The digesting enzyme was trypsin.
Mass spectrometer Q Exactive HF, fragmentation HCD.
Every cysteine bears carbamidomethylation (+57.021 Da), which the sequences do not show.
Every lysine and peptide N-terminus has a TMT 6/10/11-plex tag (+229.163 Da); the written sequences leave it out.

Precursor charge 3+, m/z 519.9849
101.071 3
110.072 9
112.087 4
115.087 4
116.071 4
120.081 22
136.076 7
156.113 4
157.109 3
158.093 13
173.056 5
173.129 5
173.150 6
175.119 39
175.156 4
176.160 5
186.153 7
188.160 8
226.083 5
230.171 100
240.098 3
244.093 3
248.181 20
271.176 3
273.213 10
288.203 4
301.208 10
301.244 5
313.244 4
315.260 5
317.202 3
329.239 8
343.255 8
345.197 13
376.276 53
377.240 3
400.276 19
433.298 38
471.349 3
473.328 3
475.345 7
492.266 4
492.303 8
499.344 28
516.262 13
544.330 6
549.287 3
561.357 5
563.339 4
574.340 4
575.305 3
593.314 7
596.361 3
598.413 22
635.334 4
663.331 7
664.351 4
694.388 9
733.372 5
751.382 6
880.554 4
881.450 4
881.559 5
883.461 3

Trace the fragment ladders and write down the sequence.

Neutral mass 1556.933 Da (precursor m/z 519.9849, 3+).

The y-ion series, read from the C-terminus, with a start of 19.018 (water plus a proton):
y1 376.276: +357.258 = K(+229.16)
y2 433.298: +57.022 = G
y3 561.357: +128.059 = Q
From the last y ion up to MH+: 996.58 = an unassigned stretch

b ladder from the N-terminus, baseline proton = 1.007:
b1 301.208: +300.201 = A with the terminal +229.16
b2 400.276: +99.068 = V
b3 499.344: +99.068 = V
b4 598.413: +99.069 = V

Across the two ladders, b 598.413 to the complement of y 561.357: 399.18 = an unassigned stretch

Partial sequence: AVVV[gap 399.18]QGK.

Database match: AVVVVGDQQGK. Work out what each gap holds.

The gap of 399.18 is VGDQ, calculated 399.175.
Peptide mass: 1556.929 Da (calculated).

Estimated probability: 0.99
Peak annotations: 376.276 -> y1 +K | 433.298 -> y2 +G | 561.357 -> y3 +Q | 301.208 -> b1 +A | 400.276 -> b2 +V | 499.344 -> b3 +V | 598.413 -> b4 +V | 544.330 -> y3-NH3 | 273.213 -> a1 | 471.349 -> a3 | 101.071 -> immonium Q | 230.171 -> tag ion